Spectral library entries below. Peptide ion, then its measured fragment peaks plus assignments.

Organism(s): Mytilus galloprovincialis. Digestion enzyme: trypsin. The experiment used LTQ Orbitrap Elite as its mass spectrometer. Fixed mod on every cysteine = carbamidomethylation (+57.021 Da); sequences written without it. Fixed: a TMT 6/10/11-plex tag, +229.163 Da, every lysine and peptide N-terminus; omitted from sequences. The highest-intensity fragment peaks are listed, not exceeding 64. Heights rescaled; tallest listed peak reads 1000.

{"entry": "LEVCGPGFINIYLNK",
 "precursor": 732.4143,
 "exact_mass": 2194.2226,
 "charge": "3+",
 "data": [[120.081, 558, "immonium F"], [136.075, 197, "immonium Y"], [155.082, 119, "internal-GP"], [195.757, 54], [200.138, 188, "internal-IN-CO"], [228.134, 119, "internal-IN"], [230.170, 613, "tag ion"], [245.635, 56], [253.241, 233], [253.253, 582], [253.365, 60], [257.255, 296], [259.261, 359], [259.274, 117], [261.269, 392], [274.155, 68], [312.952, 53], [331.178, 62], [333.121, 56], [338.800, 71], [343.255, 118, "b1"], [376.275, 255, "y1"], [472.296, 379, "b2"], [490.261, 64], [490.318, 629, "y2"], [510.387, 60], [517.479, 61], [543.369, 66, "a3"], [560.828, 58], [564.335, 65], [567.374, 70], [571.363, 458, "b3"], [603.400, 553, "y3"], [615.592, 72], [693.044, 70], [702.346, 72], [703.399, 141], [742.295, 72], [759.962, 70], [761.428, 70], [766.349, 69], [766.467, 521, "y4"], [776.879, 71], [782.521, 73], [788.417, 1000, "b5"], [808.488, 67], [819.778, 64], [842.431, 70], [914.500, 100, "a7"], [942.490, 982, "b7"], [1061.557, 429, "a8"], [1072.736, 86], [1089.557, 451, "b8"], [1103.135, 78], [1202.644, 96, "b9"], [1264.052, 90], [1290.641, 89], [1317.406, 137], [1325.874, 132], [1337.443, 109], [1350.830, 100], [1438.883, 100], [1539.610, 110], [1549.819, 93]]}
Confidence: 0.99

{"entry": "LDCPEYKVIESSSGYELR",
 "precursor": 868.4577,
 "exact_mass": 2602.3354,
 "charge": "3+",
 "data": [[110.072, 85], [136.077, 174, "immonium Y"], [156.114, 31], [156.124, 40], [158.094, 98, "y1-NH3"], [173.151, 31], [175.120, 296, "y1"], [186.154, 49], [188.161, 72], [227.104, 32], [230.172, 837, "tag ion"], [248.182, 300], [253.243, 511], [253.256, 486], [255.250, 1000], [255.263, 740], [257.257, 449], [257.269, 594], [259.276, 735], [261.270, 817], [271.178, 64, "y2-NH3"], [288.205, 226, "y2"], [313.246, 29], [315.261, 142, "a1"], [315.267, 34], [330.272, 31], [343.256, 75, "b1"], [351.313, 38], [386.299, 30], [458.284, 411, "b2"], [570.310, 48], [590.321, 123, "a3"], [618.314, 150, "b3"], [668.870, 32], [724.361, 38, "y6"], [779.411, 53], [816.413, 55, "a5"], [844.411, 126, "b5"], [898.433, 182, "y8"], [979.470, 52], [991.482, 50], [1007.480, 73, "b6"], [1012.524, 33, "b14^2+"], [1024.500, 60], [1027.478, 105, "y9"], [1028.466, 52], [1131.040, 30, "y17^2+"], [1140.560, 139, "y10"], [1141.549, 38], [1206.593, 31, "b17-NH3^2+"], [1208.594, 75], [1223.619, 116], [1224.103, 46], [1239.633, 150, "y11"], [1364.737, 131, "b7"], [1435.798, 41], [1463.796, 94, "b8"], [1576.885, 57, "b9"], [1705.918, 66, "b10"], [1828.890, 55], [1986.030, 69, "y15"], [1989.914, 63], [2146.048, 68, "y16"], [2447.233, 82]]}
Confidence: 0.99

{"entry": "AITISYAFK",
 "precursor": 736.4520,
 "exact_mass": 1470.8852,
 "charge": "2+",
 "data": [[110.072, 157], [120.082, 65, "immonium F"], [132.143, 19], [136.076, 60, "immonium Y"], [155.127, 22], [159.093, 27], [167.082, 19], [173.151, 32], [175.120, 30], [176.161, 26], [186.154, 69], [187.145, 54], [188.161, 52], [215.140, 46], [230.172, 709, "tag ion"], [248.182, 164], [251.249, 498], [253.256, 1000], [255.250, 552], [255.263, 532], [257.257, 469], [259.264, 399], [259.276, 257], [261.270, 450], [273.214, 146, "a1"], [301.209, 293, "b1"], [313.244, 22], [315.261, 51], [343.256, 63], [349.307, 31], [376.278, 100, "y1"], [386.299, 74, "a2"], [414.294, 160, "b2"], [456.342, 39], [471.315, 28], [487.348, 22, "a3"], [497.330, 25, "b3-H2O"], [515.342, 218, "b3"], [523.347, 109, "y2"], [530.352, 41], [557.389, 40], [570.309, 20], [594.386, 77, "y3"], [600.431, 36, "a4"], [610.413, 35, "b4-H2O"], [628.427, 77, "b4"], [697.445, 28, "b5-H2O"], [715.459, 77, "b5"], [757.448, 54, "y4"], [844.480, 79, "y5"], [850.525, 27, "a6"], [860.510, 32, "b6-H2O"], [878.517, 36, "b6"], [898.609, 23], [949.556, 36, "b7"], [957.561, 23, "y6"], [1010.632, 80], [1080.064, 22], [1273.853, 25], [1313.770, 19], [1315.770, 30], [1317.762, 34], [1465.729, 22], [1477.860, 20]]}
Confidence: 0.99